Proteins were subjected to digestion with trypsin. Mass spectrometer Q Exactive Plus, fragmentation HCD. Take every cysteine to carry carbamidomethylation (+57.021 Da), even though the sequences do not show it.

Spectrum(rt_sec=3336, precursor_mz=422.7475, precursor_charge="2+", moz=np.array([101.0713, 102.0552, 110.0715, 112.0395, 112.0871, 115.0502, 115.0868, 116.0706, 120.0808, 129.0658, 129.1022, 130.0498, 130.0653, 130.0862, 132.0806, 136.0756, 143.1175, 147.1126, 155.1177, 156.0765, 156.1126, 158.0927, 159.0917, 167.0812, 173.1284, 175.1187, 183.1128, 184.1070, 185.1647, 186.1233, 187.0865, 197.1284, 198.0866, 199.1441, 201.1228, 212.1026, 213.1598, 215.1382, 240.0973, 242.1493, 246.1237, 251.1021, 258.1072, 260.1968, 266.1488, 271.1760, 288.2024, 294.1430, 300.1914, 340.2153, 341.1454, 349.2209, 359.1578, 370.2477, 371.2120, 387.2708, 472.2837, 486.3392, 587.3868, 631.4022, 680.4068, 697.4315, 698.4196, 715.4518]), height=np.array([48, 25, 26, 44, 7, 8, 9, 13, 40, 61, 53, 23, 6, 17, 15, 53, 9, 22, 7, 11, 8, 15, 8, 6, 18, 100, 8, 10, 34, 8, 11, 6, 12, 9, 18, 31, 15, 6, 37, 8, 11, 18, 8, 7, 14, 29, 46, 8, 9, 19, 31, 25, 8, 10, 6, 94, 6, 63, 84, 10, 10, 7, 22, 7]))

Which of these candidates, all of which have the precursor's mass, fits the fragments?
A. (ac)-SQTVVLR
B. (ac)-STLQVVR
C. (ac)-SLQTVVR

Best fit: A
In terms of matched b and y ions, the counts are 9 for A, 3 for B and 3 for C.

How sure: probable
Other possibilities: (ac)-SQTVVIR (unlikely)
Annotated peaks (best match): y1+ (175.1187), y2+ (288.2024), y3+ (387.2708), y4+ (486.3392), y5+ (587.3868), y6+ (715.4518), b1+ (130.0498), b2+ (258.1072), b3+ (359.1578), y1-NH3+ (158.0927), y2-NH3+ (271.1760), y3-NH3+ (370.2477), y6-H2O+ (697.4315), y6-NH3+ (698.4196), y6-H2O++ (349.2209), b2-H2O+ (240.0973), b3-H2O+ (341.1454), a1+ (102.0552), int. TV-CO (173.1284), int. TV-H2O (183.1128), int. VL-CO (185.1647), int. VV (199.1441), int. TV (201.1228), int. VL (213.1598), int. TVV (300.1914), Q immonium (101.0713), R-NH3 immonium (112.0871)